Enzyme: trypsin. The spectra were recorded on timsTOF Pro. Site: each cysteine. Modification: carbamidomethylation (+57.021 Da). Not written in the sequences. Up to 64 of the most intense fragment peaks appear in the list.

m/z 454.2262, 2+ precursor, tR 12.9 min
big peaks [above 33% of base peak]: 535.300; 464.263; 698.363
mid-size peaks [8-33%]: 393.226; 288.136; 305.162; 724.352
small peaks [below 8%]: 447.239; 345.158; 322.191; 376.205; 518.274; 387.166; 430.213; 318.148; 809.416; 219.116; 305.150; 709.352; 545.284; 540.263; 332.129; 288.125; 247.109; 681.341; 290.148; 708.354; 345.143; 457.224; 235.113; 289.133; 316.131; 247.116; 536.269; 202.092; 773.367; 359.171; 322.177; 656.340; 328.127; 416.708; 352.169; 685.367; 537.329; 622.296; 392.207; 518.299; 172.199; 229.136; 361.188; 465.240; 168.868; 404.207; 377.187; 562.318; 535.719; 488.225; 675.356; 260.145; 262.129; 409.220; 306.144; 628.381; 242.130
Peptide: M[Oxidation]AGPAAAFR (medium)
Precursor neutral mass: 906.438 Da
Fragment assignments: y2 +FR at 322.19 | y3 +A at 393.23 | y4 +A at 464.26 | y5 +A at 535.30 | y2-17 at 305.16 | y3-17 at 376.21 | y4-17 at 447.24 | y5-17 at 518.27 | int. AAF at 290.15 | int. AAAF at 361.19